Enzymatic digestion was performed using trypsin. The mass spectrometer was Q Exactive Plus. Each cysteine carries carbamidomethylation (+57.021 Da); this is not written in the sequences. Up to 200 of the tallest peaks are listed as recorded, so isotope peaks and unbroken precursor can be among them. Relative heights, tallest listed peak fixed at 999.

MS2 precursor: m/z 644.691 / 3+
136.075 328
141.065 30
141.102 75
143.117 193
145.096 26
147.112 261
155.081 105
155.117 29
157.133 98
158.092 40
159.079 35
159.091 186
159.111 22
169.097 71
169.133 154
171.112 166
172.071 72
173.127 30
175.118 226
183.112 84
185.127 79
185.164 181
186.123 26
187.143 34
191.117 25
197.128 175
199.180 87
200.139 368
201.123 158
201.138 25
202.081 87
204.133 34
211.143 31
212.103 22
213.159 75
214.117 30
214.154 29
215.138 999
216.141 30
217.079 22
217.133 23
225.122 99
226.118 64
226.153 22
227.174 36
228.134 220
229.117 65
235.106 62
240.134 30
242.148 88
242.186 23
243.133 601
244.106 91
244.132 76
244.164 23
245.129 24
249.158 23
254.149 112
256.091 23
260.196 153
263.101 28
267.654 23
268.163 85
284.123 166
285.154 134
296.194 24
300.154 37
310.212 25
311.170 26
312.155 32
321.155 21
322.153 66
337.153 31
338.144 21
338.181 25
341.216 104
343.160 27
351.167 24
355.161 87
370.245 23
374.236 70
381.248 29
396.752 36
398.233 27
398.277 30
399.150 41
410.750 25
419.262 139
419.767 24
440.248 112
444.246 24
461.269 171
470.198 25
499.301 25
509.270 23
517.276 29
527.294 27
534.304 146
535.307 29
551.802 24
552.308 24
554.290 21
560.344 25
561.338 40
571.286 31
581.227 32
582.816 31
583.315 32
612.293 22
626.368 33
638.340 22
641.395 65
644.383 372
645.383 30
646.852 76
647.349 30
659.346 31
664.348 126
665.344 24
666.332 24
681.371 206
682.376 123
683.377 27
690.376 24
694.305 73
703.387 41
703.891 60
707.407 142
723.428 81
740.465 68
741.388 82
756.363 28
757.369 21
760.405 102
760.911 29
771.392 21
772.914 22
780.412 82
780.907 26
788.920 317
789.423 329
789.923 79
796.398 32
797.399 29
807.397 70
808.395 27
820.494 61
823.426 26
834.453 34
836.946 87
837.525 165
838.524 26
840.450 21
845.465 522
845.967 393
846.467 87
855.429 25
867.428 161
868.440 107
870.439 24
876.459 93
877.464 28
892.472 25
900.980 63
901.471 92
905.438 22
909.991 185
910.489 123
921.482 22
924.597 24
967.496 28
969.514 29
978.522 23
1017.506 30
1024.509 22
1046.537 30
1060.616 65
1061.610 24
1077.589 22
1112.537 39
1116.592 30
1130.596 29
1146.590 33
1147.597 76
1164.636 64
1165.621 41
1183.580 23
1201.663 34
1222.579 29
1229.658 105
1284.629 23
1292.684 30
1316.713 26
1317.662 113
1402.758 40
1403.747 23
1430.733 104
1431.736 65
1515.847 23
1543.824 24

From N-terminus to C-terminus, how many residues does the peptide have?
17 residues in total.

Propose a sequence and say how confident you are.
LELGNLQSVRDFVSNLK
Match probability: 99%

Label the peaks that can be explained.
y1 at 147.112, y2 at 260.196, y3 at 374.236, y4 at 461.269, y5 at 560.344, y6 at 707.407, y8 at 978.522, y9 at 1077.589, y10 at 1164.636, y10++ at 582.816, y11 at 1292.684, y11++ at 646.852, y12++ at 703.387, y13++ at 760.405, y14++ at 788.920, y15++ at 845.465, y16++ at 909.991, b2 at 243.133, b15++ at 836.946, y2-H2O at 242.186, y4-NH3 at 444.246, y6-NH3 at 690.376, y10-NH3 at 1147.597, y11-NH3++ at 638.340, y14-NH3++ at 780.412, y16-H2O++ at 900.980, y16-NH3++ at 901.471, b2-H2O at 225.122, b5-H2O at 509.270, b14-NH3++ at 771.392, a2 at 215.138, LGN internal at 285.154, ELG internal at 300.154, a2 isotope at 216.141, y10++ isotope at 583.315, y11++ isotope at 647.349, y12++ isotope at 703.891, y13++ isotope at 760.911, y14-NH3++ isotope at 780.907, y14++ isotope at 789.423, y14++ 2nd isotope at 789.923, y15++ isotope at 845.967, y15++ 2nd isotope at 846.467, y16++ isotope at 910.489

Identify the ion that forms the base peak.
m/z: 215.138 | Ion: a2 | Description: the first 2 residues (LE), charge 1+, minus CO

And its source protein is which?
protochlorophyllide reductase (PTTT1_LOCUS38558, A0A8J9X9Z9), residues 17 to 33.

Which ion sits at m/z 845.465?
The identity of the m/z 845.465 peak is y15++: the last 15 residues (LGNLQSVRDFVSNLK), charge 2+.